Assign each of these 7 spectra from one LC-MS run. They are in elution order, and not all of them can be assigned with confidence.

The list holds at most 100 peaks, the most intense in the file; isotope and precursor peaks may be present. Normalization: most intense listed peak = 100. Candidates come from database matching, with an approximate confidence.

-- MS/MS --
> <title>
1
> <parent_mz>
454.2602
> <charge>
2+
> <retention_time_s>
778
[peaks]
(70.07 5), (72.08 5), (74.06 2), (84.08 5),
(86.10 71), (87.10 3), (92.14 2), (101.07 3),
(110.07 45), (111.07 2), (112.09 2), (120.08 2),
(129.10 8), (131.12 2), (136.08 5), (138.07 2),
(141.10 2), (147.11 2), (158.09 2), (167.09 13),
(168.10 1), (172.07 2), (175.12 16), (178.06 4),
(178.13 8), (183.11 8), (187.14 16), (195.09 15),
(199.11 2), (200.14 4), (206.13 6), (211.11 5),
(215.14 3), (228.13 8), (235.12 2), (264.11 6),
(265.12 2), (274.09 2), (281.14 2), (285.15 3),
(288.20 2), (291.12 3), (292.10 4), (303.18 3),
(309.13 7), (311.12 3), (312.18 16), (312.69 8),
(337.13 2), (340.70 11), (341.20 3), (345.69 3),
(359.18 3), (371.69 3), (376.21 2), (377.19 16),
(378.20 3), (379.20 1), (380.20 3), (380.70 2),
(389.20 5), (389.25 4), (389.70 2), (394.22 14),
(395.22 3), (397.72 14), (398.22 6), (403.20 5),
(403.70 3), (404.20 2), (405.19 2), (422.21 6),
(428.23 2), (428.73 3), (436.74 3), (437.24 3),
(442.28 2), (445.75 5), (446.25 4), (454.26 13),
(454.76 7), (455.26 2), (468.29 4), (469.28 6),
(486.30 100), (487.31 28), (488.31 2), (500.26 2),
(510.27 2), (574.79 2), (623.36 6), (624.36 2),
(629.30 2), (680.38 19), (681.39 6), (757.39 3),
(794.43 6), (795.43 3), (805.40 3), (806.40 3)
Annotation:
ion	m/z
P immonium	70.07
V immonium	72.08
K-NH3 immonium	84.08
H immonium	110.07
H immonium isotope	111.07
y1-H2O	129.10
y1	147.11
a2	167.09
a2 isotope	168.10
b2	195.09
internal-GAV	228.13
internal-GGAV	285.15
y3	389.25
a5	394.22
a5 isotope	395.22
b5	422.21
precursor-NH3++	445.75
precursor-NH3++ isotope	446.25
precursor++	454.26
precursor++ isotope	454.76
precursor++ 2nd isotope	455.26
y4-H2O	468.29
y4-NH3	469.28
y4	486.30
y4 isotope	487.31
y4 2nd isotope	488.31
Call: HGGAVPKNK
Estimated confidence: possible, 40%
Competing matches: none found

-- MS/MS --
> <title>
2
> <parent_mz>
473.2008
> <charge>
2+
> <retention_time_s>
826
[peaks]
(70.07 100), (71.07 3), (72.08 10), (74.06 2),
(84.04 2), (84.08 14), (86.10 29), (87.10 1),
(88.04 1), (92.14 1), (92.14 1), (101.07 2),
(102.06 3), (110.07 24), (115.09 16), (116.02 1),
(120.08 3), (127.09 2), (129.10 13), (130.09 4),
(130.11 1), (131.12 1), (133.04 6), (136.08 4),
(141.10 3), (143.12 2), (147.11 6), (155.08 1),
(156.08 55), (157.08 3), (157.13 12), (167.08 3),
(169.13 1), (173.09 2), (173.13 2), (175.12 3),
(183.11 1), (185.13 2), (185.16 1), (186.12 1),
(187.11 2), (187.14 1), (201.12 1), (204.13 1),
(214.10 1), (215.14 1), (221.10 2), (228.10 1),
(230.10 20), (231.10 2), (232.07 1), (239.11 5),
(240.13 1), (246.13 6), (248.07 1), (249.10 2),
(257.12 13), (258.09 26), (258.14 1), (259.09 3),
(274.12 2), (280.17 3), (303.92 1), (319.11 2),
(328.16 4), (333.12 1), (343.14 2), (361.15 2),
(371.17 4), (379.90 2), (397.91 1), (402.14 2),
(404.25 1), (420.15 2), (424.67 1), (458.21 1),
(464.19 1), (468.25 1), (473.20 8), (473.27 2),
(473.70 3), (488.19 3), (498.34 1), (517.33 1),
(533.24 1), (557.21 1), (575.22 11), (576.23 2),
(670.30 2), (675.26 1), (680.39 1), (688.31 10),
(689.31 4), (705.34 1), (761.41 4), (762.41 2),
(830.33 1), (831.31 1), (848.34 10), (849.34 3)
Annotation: no ion series assigned
Call: unidentified

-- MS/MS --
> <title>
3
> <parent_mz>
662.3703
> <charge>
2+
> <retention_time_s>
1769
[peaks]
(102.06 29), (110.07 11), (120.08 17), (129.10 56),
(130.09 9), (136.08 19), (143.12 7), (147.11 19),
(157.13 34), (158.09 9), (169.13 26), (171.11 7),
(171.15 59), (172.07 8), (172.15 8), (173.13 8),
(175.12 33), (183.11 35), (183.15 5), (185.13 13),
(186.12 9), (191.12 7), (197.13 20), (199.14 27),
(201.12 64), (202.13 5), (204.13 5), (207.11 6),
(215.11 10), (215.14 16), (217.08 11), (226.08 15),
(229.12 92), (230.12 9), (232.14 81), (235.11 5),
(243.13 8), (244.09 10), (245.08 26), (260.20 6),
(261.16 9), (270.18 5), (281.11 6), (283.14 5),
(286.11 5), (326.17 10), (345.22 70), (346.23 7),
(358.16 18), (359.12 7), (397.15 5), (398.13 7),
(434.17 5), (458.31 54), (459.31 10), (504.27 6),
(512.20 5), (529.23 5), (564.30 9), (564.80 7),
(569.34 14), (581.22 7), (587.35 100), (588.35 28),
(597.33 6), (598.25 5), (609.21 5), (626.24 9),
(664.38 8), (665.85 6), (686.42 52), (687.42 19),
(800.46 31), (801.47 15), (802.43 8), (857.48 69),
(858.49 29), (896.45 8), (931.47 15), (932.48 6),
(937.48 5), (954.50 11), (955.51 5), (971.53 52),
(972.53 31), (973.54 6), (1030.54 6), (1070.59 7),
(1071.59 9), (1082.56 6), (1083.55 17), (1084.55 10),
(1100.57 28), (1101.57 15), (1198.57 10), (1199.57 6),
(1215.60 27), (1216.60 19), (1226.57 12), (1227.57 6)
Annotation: no ion series assigned
Call: no confident match

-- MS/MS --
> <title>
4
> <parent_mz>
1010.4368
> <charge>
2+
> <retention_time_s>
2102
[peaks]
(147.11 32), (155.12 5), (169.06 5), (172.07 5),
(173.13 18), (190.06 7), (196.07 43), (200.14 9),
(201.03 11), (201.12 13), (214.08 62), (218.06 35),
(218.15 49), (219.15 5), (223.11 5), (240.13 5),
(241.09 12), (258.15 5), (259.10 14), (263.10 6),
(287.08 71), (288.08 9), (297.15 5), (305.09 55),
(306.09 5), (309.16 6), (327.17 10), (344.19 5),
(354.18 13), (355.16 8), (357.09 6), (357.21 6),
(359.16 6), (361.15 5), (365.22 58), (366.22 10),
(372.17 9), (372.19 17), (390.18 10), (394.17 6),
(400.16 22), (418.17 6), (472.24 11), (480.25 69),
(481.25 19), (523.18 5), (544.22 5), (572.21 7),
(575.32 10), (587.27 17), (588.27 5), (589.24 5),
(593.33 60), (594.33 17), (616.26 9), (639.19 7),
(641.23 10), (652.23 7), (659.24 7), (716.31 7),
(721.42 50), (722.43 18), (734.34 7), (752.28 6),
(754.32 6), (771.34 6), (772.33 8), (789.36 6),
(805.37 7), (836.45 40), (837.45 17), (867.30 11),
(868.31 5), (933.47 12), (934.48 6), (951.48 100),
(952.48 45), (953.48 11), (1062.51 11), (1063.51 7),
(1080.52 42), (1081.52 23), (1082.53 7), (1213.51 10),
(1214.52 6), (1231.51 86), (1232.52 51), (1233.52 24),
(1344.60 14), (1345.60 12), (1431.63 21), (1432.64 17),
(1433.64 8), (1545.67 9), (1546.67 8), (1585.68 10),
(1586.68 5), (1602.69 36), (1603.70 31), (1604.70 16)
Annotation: no ion series assigned
Call: unknown

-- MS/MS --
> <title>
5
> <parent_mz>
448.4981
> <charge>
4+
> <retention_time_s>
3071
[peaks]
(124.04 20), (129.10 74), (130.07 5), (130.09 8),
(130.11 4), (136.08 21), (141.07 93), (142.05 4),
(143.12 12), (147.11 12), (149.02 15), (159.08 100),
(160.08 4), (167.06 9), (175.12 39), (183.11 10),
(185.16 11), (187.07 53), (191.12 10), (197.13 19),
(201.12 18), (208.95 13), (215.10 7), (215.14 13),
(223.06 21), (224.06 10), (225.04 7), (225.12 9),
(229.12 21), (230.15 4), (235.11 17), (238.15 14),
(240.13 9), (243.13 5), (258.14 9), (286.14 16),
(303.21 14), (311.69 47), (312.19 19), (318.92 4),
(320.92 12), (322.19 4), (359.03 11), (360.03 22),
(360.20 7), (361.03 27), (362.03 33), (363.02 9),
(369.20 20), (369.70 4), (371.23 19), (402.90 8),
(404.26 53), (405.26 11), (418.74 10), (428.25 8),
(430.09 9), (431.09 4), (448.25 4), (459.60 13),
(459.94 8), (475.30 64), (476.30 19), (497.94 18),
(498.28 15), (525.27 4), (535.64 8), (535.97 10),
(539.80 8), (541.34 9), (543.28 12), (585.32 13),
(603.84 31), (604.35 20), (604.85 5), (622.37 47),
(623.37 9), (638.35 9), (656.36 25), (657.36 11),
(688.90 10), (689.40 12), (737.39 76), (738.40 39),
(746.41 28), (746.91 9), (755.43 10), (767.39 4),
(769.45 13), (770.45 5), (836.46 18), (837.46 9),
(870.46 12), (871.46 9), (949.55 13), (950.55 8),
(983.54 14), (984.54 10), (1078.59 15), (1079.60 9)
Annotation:
ion	m/z
y1-H2O	129.10
y1-NH3	130.09
y1-H2O isotope	130.11
a2	143.12
y1	147.11
y5++	311.69
y5++ isotope	312.19
y8+++	322.19
y6-H2O++	360.20
y6++	369.20
y6++ isotope	369.70
y3-NH3	371.23
y11+++	459.60
y11+++ isotope	459.94
y12+++	497.94
y12+++ isotope	498.28
b10++	585.32
y5	622.37
y5 isotope	623.37
y11++	688.90
y11++ isotope	689.40
y6	737.39
y6 isotope	738.40
y12++	746.41
y12++ isotope	746.91
Call: AVEDLIWVKDFSQLK
Estimated confidence: unlikely, 25%
Competing matches: none found

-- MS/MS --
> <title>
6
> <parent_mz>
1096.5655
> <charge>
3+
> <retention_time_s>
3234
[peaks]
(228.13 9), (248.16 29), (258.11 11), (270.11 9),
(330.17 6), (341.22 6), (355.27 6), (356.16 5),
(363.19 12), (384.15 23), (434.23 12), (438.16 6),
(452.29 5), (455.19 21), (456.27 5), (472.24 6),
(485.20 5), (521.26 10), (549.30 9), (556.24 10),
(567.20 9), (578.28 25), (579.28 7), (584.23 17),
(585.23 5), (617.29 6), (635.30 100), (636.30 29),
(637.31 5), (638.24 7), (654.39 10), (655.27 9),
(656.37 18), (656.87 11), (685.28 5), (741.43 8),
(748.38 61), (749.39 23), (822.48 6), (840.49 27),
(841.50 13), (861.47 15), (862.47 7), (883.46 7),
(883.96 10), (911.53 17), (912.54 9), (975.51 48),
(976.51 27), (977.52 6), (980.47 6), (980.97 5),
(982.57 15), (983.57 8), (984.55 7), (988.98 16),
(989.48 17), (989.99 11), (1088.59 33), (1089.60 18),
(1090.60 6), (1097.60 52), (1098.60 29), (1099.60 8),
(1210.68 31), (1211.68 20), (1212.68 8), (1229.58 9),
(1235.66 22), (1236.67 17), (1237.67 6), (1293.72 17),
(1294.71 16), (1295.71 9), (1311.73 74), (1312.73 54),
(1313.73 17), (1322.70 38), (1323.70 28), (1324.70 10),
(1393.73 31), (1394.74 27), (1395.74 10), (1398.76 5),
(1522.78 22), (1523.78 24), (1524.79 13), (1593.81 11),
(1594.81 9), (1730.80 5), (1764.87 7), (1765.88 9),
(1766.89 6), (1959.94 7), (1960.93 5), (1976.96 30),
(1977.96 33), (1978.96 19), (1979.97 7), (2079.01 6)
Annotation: no ion series assigned
Call: no peptide assigned

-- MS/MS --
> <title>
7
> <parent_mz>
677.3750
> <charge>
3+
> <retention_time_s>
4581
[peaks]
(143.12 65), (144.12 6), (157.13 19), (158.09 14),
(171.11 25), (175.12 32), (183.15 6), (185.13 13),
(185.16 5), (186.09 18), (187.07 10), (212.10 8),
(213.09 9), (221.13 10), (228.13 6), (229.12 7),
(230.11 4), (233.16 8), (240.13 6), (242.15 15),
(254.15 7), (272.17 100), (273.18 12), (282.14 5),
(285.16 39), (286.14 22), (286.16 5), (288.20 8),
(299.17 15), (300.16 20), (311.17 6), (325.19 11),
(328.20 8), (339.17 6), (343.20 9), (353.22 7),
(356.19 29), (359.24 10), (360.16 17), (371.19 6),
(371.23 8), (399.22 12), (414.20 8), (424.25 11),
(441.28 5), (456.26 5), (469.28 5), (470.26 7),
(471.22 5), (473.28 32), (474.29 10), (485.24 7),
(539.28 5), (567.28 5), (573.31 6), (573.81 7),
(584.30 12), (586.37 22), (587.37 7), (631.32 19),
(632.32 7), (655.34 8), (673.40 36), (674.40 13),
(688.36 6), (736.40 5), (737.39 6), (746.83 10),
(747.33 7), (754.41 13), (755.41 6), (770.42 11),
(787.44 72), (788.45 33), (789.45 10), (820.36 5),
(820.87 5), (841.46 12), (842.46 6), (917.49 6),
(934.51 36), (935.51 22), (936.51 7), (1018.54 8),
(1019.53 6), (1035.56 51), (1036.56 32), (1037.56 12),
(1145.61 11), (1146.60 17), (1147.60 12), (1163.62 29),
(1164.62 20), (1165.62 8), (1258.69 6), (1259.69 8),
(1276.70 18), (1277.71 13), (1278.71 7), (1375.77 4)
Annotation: no ion series assigned
Call: no confident match

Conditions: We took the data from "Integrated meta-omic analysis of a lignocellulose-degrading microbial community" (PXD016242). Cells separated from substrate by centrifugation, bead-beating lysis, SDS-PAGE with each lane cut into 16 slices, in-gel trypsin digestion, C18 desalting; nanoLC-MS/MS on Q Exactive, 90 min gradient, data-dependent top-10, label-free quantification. The sample: organism: SEM1b microbial consortium (Ruminiclostridium thermocellum, Coprothermobacter proteolyticus, Methanothermobacter thermautotrophicus and others); material: cells from culture; medium: spruce cellulose medium; time: 23 h. Peptides were produced with trypsin as the protease. Instrument = Q Exactive; fragmentation = HCD.